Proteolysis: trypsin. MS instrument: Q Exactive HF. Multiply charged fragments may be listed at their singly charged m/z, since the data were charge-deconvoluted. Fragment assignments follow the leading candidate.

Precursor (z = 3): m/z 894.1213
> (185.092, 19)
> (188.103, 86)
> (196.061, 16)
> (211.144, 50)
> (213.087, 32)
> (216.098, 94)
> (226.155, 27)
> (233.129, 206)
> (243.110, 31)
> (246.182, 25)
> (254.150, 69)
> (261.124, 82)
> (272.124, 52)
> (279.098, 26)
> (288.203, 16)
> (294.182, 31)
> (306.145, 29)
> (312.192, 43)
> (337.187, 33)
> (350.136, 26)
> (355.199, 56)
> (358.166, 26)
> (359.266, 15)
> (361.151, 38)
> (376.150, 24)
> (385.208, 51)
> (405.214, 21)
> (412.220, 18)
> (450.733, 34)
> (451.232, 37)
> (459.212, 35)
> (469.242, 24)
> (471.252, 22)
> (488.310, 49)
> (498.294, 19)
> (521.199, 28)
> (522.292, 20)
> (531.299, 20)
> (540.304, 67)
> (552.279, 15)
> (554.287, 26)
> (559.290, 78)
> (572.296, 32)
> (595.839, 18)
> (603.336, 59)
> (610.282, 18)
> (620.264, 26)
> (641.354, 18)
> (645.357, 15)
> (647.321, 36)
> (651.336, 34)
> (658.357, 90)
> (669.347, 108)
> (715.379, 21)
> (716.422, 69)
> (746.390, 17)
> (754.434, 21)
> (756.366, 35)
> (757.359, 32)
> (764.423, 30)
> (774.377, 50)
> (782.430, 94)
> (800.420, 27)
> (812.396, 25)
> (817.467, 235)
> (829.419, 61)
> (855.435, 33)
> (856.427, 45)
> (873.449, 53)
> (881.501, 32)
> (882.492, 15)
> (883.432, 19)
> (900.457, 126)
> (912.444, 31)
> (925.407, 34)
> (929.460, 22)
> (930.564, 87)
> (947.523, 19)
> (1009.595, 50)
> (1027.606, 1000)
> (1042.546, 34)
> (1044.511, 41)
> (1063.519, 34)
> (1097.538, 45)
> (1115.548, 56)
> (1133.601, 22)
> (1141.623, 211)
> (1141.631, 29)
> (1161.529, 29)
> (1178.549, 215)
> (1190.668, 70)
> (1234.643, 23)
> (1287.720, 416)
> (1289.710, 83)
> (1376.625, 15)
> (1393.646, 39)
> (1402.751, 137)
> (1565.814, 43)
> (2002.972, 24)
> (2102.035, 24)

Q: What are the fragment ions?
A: y2 = 246.182, y3 = 359.266, y4 = 488.310, y5 = 603.336, y6 = 716.422, y7 = 817.467, y9 = 1027.606, y10 = 1190.668, y10 2+ = 595.839, y11 = 1287.720, y12 = 1402.751, y13 = 1565.814, b2 = 216.098, b5 = 469.242, b8 = 774.377, b9 = 873.449, b11 = 1044.511, b12 = 1115.548, b14 = 1393.646, y9-H2O = 1009.595, b5-H2O = 451.232, b6-H2O = 552.279, b7-NH3 = 610.282, b8-H2O = 756.366, b8-NH3 = 757.359, b9-H2O = 855.435, b9-NH3 = 856.427, b12-H2O = 1097.538, b14-NH3 = 1376.625, a2 = 188.103, a8 = 746.390, internal DP-CO = 185.092, internal PL = 211.144, internal DP = 213.087, internal PY-CO = 233.129, internal GNA = 243.110, internal PGV = 254.150, internal PY = 261.124, internal YD = 279.098, internal PLT-H2O = 294.182, internal TGF = 306.145, internal PLT = 312.192, internal AYD = 350.136, internal TPGV = 355.199, internal YDP = 376.150, internal VTGF = 405.214, internal PGVTG = 412.220, internal TLDE = 459.212, internal PLTLD = 540.304, internal PGVTGF = 559.290, internal PLTLDE = 669.347

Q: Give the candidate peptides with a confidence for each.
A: NTPGVTGFVGNAYDPYPLTLDEIVK
P(correct): 99%